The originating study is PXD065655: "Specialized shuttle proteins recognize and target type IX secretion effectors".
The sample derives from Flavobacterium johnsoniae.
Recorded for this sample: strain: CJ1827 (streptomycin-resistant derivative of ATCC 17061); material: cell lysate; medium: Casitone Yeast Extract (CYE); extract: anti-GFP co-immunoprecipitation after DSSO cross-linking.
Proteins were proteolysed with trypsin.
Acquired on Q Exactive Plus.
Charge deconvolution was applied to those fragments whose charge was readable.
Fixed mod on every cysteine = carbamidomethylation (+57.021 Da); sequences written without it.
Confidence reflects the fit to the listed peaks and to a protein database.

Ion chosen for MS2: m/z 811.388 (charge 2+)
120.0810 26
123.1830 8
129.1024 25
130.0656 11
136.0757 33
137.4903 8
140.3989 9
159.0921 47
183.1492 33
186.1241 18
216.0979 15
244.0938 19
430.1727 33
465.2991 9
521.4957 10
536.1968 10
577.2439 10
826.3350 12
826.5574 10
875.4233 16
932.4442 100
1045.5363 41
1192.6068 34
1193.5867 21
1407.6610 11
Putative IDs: {"NEWFIGGITDENAR": "85%"}
Chemical formula: C71H104N20O24; Theoretical neutral mass: 1620.7532 Da; Backbone bonds with an ion: 5 of 13; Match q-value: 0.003; Measured neutral mass: 1620.761 Da; Stretches of unproven order: N1-E2, G7-R14
Assigned peaks:
120.0810 26 immonium F
123.1830 8 none
129.1024 25 none
130.0656 11 none
136.0757 33 none
137.4903 8 none
140.3989 9 none
159.0921 47 immonium W
183.1492 33 none
186.1241 18 none
216.0979 15 a2
244.0938 19 b2
430.1727 33 b3
465.2991 9 none
521.4957 10 none
536.1968 10 none
577.2439 10 b4
826.3350 12 none
826.5574 10 none
875.4233 16 y8
932.4442 100 y9
1045.5363 41 y10
1192.6068 34 y11
1193.5867 21 none
1407.6610 11 none